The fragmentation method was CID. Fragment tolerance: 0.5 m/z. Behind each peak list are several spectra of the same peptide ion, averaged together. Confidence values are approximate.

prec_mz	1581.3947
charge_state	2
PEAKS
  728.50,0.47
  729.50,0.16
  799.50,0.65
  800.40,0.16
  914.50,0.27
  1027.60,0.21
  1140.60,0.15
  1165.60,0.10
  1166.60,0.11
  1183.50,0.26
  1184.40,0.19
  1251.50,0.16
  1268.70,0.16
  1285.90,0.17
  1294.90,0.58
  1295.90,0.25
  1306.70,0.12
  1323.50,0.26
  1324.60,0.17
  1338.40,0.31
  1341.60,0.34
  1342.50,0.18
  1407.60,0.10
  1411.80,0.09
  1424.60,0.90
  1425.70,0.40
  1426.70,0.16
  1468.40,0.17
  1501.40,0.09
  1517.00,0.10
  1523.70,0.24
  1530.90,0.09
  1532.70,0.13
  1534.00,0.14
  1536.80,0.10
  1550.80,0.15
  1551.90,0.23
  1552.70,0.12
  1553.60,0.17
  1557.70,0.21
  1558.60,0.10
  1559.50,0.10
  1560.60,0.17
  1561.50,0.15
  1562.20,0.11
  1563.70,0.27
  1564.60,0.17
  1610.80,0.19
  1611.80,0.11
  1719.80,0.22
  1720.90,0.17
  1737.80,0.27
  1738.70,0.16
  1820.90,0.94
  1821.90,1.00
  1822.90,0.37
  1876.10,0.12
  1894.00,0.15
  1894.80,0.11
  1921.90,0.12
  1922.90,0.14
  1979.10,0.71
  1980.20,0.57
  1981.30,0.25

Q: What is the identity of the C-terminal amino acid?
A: Residue: lysine (K).

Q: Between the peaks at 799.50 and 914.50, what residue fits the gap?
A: That is a gap of 115.00, so it matches aspartate (D) (residue mass 115.03).

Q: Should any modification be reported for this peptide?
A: No, none.

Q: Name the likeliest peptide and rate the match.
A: LLLFSPSVVNLGTPLSVGVQLLDAPAGQEVK, probability 0.99

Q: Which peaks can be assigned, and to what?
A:
728.50	y7+
729.50	y7+ 13C
799.50	y8+
800.40	y8+ 13C
914.50	y9+
1027.60	y10+
1140.60	y11+
1165.60	b11-H2O+
1166.60	b11-NH3+
1183.50	b11+
1184.40	b11+ 13C
1251.50	y12-NH3+
1268.70	y12+
1294.90	y26++
1338.40	y27++
1341.60	b13+
1342.50	b13+ 13C
1407.60	y14-NH3+
1411.80	y28++
1424.60	y14+
1425.70	y14+ 13C
1468.40	y29++
1523.70	y15+
1551.90	b15+
1610.80	y16+
1611.80	y16+ 13C
1719.80	b17-H2O+
1737.80	b17+
1738.70	b17+ 13C
1820.90	y18+
1821.90	y18+ 13C
1876.10	b19-H2O+
1894.00	b19+
1894.80	b19+ 13C
1921.90	y19+
1922.90	y19+ 13C
1979.10	y20+
1980.20	y20+ 13C

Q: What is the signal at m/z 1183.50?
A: m/z 1183.50 is labelled b11+, which refers to the first 11 residues (LLLFSPSVVNL), charge 1+.